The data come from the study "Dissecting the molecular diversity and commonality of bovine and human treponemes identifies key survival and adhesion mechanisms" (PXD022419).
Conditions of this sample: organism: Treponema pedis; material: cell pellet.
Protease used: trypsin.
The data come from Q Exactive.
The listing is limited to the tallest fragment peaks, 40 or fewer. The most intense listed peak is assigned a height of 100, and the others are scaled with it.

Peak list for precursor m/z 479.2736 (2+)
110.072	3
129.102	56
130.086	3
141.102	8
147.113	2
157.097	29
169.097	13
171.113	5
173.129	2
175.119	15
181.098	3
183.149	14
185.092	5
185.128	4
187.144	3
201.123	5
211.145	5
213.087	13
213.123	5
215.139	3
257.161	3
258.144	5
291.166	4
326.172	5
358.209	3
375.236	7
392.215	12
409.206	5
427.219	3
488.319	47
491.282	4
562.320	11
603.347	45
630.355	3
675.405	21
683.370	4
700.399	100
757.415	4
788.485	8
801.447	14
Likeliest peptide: GVTPDLTVR
Probability correct: 99%
Other possibilities: none
Modified residues: none
Error: +3.7 ppm
Bond coverage: 6 of 8
From protein: Putative sulfonate/nitrate transport systemsubstrate-binding protein (TPE_0913, S6A889)
Location: 129-137
Precursor neutral mass: 956.533 Da
Annotation:
a2: 129.102
b2: 157.097
int VT-CO: 173.129
y1: 175.119
int PD-CO: 185.092
int LT-CO: 187.144
int VT: 201.123
int PD: 213.087
int LT: 215.139
y2-NH3: 257.161
b3: 258.144
int PDL: 326.172
y3-NH3: 358.209
y3: 375.236
int TPDL: 427.219
y4: 488.319
y5: 603.347
y6-NH3: 683.370
y6: 700.399
y7: 801.447
Likely also present: APIIAVTGSK (2+, m/z 478.79): y1 147.113, b2 169.097, y3 291.166, y4 392.215, y5 491.282, y6 562.320, y7 675.405, y8 788.485